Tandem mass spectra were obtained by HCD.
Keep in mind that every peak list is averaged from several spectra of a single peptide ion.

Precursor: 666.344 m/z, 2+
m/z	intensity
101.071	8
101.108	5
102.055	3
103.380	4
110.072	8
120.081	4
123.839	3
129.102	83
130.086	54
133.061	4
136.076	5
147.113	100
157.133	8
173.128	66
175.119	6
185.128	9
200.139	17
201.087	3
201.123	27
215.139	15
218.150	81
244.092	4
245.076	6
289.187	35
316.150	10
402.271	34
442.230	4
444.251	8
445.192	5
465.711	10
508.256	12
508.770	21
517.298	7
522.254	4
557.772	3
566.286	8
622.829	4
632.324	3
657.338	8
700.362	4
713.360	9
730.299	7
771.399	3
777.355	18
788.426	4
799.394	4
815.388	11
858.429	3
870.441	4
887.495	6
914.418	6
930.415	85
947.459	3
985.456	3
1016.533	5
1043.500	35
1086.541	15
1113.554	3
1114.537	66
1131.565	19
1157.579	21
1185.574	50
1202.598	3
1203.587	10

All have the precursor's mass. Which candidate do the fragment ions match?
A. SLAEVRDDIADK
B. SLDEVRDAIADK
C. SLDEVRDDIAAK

Which one? C, SLDEVRDDIAAK.

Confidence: 99%
Fragment annotation:
  101.108 imm K
  102.055 imm E
  129.102 y1-H2O
  130.086 y1-NH3
  147.113 y1
  157.133 internal-IA-CO
  173.128 a2
  185.128 internal-IA
  200.139 y2-H2O
  201.123 b2
  218.150 y2
  245.076 internal-DE
  289.187 y3
  316.150 b3
  402.271 y4
  444.251 y8^2
  445.192 b4
  465.711 b8^2
  508.770 y9^2
  517.298 y5
  522.254 b9^2
  557.772 b10^2
  566.286 y10^2
  622.829 y11^2
  632.324 y6
  657.338 precursor-H2O^2
  700.362 b6
  771.399 y7-NH3
  788.426 y7
  815.388 b7
  887.495 y8
  930.415 b8
  1016.533 y9
  1043.500 b9
  1086.541 a10
  1113.554 y10-H2O
  1114.537 b10
  1131.565 y10
  1157.579 a11
  1185.574 b11